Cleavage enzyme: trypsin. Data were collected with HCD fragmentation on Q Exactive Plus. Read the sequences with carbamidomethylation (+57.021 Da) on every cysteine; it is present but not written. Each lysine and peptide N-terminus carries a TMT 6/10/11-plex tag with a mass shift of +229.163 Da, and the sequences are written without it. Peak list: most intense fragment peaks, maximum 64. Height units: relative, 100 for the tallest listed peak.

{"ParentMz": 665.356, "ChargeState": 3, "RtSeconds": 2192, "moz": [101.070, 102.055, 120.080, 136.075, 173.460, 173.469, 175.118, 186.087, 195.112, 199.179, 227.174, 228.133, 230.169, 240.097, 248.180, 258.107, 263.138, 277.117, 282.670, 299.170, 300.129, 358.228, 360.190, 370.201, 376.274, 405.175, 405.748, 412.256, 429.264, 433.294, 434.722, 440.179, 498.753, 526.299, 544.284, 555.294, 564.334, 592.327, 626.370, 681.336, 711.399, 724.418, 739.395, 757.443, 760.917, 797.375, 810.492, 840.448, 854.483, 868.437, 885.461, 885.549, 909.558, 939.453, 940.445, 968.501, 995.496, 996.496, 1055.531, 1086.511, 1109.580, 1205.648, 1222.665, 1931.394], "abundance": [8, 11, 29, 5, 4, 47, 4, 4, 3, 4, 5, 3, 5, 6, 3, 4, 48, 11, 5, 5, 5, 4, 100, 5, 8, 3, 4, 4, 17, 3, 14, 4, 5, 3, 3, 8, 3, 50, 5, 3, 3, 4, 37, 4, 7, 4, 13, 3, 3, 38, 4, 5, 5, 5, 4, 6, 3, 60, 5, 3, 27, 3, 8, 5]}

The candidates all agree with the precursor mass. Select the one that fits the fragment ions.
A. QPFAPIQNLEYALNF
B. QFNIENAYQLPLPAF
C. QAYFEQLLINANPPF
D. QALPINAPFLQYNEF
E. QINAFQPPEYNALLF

Selected: C, QAYFEQLLINANPPF. Matching the b and y ions to the spectrum gives 1 for A, 1 for B, 10 for C, 2 for D and 1 for E.

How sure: very high, 99%
Assignments: 101.070 -> imm(Q); 102.055 -> imm(E); 120.080 -> imm(F); 136.075 -> imm(Y); 186.087 -> NA internal; 195.112 -> PP internal; 199.179 -> LL-CO internal; 227.174 -> LL internal; 228.133 -> IN internal; 230.169 -> tag ion; 240.097 -> EQ-H2O internal; 258.107 -> EQ internal; 263.138 -> y2; 277.117 -> FE internal; 299.170 -> INA internal; 300.129 -> NAN internal; 358.228 -> b1; 360.190 -> y3; 405.175 -> FEQ internal; 412.256 -> LINA internal; 429.264 -> b2; 440.179 -> YFE internal; 564.334 -> a3; 592.327 -> b3; 711.399 -> a4; 739.395 -> b4; 840.448 -> a5; 868.437 -> b5; 968.501 -> a6; 996.496 -> b6; 1109.580 -> b7; 1205.648 -> b8-NH3; 1222.665 -> b8